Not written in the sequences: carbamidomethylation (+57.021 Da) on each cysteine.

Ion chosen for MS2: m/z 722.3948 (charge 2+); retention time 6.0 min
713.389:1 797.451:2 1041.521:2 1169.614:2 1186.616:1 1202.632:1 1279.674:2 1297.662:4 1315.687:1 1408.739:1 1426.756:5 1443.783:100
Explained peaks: parent at 1443.783, b11 at 1297.662, b10 at 1169.614, b9 at 1041.521, b11-H2O at 1279.674, b7 at 797.451, y10 at 1202.632, parent-H2O 2+ at 713.389
Proposed peptide: LQGK(me2)INDEDKQK, probability 0.35; alternatively other, probability 0.65

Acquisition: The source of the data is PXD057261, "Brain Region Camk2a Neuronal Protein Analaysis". The sample is from Mus musculus. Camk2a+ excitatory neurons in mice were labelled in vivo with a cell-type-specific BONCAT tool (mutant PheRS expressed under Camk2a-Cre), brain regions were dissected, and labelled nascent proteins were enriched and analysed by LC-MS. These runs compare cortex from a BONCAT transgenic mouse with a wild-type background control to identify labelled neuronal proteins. The sample: extract: BONCAT-labelled protein enrichment (DBCO beads). Cleavage enzyme: trypsin. Acquisition was done on timsTOF Pro.